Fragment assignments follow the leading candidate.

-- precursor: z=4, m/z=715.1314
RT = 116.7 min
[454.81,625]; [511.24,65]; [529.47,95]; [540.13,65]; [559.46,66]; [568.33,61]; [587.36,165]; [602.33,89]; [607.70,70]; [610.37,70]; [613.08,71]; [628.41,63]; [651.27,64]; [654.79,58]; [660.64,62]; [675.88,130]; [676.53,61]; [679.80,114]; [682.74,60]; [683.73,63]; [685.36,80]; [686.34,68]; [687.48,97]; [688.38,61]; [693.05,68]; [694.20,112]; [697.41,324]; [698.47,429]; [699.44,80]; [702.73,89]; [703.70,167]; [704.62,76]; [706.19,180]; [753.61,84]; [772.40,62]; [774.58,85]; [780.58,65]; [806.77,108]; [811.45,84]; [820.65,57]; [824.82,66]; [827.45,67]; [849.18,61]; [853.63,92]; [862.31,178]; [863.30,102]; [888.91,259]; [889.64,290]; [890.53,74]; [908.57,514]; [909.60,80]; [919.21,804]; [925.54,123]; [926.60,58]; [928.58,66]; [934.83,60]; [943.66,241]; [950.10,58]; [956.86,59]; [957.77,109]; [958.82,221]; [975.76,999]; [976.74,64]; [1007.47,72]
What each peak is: 454.81 = y7^2, 529.47 = b5, 698.47 = y5, 699.44 = y5+i, 753.61 = y12^2, 811.45 = y6, 853.63 = b15-18^2, 862.31 = b22^3 or b15^2, 908.57 = y7, 909.60 = y7+i, 919.21 = b16^2, 975.76 = b17^2
Leading candidate: SLAQETHEIIETNKEIIPIYNFVR 90%
Mods: none; Molecular formula: C129H205N33O40; Intensity explained: 44%; Protein match: Glycosyl transferase, group 1 family protein (NWMN_1369, A0A0H3K8K7); Residues: 151-174; Measured neutral mass: 2856.496 Da

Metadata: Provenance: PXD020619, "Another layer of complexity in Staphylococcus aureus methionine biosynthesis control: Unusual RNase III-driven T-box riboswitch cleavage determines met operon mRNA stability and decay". Sample source (organism): Staphylococcus aureus subsp. aureus str. Newman. Sample conditions: strain: Newman; material: cells; medium: chemically defined medium without methionine; treatment: methionine addition after methionine deprivation; dose: 10 mM methionine; time: 60 min after methionine addition; method: Orbitrap Elite, label-free. Digestion protease: trypsin. Fragmented by CID. Fragment tolerance: 0.5 m/z.